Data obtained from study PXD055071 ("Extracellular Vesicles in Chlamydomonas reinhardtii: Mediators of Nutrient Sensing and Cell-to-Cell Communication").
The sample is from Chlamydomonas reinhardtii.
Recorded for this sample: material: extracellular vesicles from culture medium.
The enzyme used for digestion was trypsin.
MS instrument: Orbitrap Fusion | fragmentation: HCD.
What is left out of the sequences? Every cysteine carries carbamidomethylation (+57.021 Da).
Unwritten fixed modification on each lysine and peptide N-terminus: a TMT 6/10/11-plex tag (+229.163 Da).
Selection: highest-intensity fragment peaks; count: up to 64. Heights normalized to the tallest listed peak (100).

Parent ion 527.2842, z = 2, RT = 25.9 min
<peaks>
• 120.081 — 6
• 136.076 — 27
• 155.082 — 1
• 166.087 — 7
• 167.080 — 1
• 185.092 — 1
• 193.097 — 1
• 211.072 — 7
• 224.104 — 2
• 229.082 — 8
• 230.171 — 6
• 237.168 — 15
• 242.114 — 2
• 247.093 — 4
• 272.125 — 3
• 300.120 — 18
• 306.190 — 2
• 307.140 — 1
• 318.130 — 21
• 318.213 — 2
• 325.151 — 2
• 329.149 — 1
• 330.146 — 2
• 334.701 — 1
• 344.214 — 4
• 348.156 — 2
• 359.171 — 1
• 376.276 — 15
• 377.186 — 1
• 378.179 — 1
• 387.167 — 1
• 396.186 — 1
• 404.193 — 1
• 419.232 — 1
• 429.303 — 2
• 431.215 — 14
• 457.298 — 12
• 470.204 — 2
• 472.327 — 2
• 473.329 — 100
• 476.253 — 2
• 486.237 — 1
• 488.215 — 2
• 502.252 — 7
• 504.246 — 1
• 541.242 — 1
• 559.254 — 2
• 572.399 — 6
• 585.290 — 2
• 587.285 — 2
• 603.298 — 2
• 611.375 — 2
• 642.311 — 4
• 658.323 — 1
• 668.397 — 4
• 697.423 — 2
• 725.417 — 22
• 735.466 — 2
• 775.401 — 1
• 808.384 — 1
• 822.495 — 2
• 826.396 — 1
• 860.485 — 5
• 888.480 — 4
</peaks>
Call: NLPGGGYF - 99%
PTMs: only the fixed ones | Error: +4.2 ppm | Cleavages seen: 6 of 7 | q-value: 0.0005 | Organism: Chlamydomonas reinhardtii | Measured neutral mass: 1052.554 Da
Ions assigned: 120.081 -> F immonium | 136.076 -> Y immonium | 166.087 -> y1 | 230.171 -> cleaved tag | 329.149 -> y2 | 344.214 -> b1 | 429.303 -> a2 | 457.298 -> b2 | 611.375 -> b4 | 668.397 -> b5 | 697.423 -> a6 | 725.417 -> b6 | 860.485 -> a7 | 888.480 -> b7